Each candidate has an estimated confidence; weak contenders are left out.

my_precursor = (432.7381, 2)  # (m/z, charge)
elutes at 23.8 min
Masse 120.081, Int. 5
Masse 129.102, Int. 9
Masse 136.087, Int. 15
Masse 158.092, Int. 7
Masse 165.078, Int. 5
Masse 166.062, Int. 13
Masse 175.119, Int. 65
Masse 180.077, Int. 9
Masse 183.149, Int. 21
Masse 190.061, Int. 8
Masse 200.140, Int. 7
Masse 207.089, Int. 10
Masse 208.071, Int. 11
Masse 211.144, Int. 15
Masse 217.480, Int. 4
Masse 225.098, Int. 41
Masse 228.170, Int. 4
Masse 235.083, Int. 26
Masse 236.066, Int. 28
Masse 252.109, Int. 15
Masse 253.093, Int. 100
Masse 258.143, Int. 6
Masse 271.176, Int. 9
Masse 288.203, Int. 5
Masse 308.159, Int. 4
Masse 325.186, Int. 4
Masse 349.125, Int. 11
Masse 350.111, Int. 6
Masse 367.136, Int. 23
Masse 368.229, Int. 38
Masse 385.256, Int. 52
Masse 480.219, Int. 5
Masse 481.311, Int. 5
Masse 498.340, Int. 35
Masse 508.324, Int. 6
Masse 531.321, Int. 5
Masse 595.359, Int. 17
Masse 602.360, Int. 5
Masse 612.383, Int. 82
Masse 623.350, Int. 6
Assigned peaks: y1 +R (175.12), y2 +I (288.20), y3 +P (385.26), y4 +L (498.34), y5 +N (612.38), b2 +DH (253.09), b3 +N (367.14), b4 +L (480.22), y1-NH3 (158.09), y2-NH3 (271.18), y3-NH3 (368.23), y4-NH3 (481.31), y5-NH3 (595.36), b2-H2O (235.08), b3-H2O (349.13), b3-NH3 (350.11), a2 (225.10), int LP-CO (183.15), int LP (211.14), int HN (252.11), int NLP (325.19)
Match: DHNLPIR [99%]
Calculated monoisotopic mass: 863.4613 Da
Precursor mass error: +0.3 ppm
Cleavages seen: 5 of 6
Source protein: Uridylate kinase (pyrH, B4F2D1)
Organism: Proteus mirabilis
Observed mass: 863.462 Da

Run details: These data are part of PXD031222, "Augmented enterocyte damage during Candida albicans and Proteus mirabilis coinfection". The study's record names Candida albicans and Proteus mirabilis HI4320. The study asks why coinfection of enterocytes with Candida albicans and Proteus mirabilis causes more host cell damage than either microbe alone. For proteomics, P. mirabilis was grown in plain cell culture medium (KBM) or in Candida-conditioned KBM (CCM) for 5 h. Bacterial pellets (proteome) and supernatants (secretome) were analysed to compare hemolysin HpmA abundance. Conditions of this sample: strain: HI4320; medium: KBM cell culture medium; treatment: none (unconditioned medium); time: 5 h. Digestion enzyme: trypsin. Acquisition was done on Q Exactive HF.